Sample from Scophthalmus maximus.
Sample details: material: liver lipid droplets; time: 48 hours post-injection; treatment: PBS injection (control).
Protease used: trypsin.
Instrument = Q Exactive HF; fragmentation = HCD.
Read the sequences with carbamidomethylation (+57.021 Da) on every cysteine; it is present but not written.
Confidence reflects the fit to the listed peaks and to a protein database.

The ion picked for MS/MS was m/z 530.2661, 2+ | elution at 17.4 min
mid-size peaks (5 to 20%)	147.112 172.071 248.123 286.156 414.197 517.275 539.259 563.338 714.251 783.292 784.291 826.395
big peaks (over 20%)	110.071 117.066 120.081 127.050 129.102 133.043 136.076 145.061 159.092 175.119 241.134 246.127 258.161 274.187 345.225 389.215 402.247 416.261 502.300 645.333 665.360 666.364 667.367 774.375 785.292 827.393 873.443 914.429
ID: WVEQDGLGR
Match probability: 0.99
Modified residues: none
Calculated mass: 1058.5145 Da
Explained intensity: 28%
Bonds covered: 7 of 8
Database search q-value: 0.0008
Measured neutral mass: 1058.518 Da
Specificity: one end was not made by the enzyme
Residues the ladder does not order: L7-G8
Fragment matches: 159.092 -> imm. W, 175.119 -> y1, 258.161 -> a2, 286.156 -> b2, 345.225 -> y3, 402.247 -> y4, 414.197 -> int QDGL, 517.275 -> y5, 645.333 -> y6, 774.375 -> y7, 873.443 -> y8